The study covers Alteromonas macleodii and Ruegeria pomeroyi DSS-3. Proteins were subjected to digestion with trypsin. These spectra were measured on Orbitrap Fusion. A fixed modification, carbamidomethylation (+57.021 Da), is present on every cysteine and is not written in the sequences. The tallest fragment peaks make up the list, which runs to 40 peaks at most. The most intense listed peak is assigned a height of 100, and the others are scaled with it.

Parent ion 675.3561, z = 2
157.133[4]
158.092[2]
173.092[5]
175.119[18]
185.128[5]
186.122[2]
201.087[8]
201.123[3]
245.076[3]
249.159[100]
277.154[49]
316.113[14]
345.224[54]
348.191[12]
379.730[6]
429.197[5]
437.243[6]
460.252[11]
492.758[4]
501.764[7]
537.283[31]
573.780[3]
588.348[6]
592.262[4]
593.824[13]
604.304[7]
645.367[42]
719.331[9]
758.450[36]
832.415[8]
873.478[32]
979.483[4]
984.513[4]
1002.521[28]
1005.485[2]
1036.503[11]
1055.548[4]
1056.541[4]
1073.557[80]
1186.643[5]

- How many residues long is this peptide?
  Peptide length = 12 residues.

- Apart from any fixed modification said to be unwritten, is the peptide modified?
  The answer is no.

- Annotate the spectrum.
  {"157.13": "internal-LA-CO", "158.09": "y1-NH3", "173.09": "internal-AE-CO", "175.12": "y1", "185.13": "internal-LA", "186.12": "internal-GK", "201.09": "internal-AE", "245.08": "internal-ED", "249.16": "a2", "277.15": "b2", "316.11": "internal-AED", "345.22": "y3", "348.19": "b3", "379.73": "y7++", "429.20": "internal-LAED", "437.24": "y8++", "460.25": "y4", "492.76": "y9-H2O++", "501.76": "y9++", "537.28": "y10++", "588.35": "y5", "592.26": "b5", "593.82": "y11++", "645.37": "y6", "758.45": "y7", "873.48": "y8", "984.51": "y9-H2O", "1002.52": "y9", "1005.49": "b9", "1055.55": "y10-H2O", "1056.54": "y10-NH3", "1073.56": "y10", "1186.64": "y11"}

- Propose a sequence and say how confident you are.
  YLAEDLGKDGIR
Est. probability: 0.99
Close rivals: none
Probably mixed in: VSQGFIDSVQDR, 2+, precursor 675.83. Ions: y5 604.30, y6 719.33, y7 832.42, y8 979.48, y9 1036.50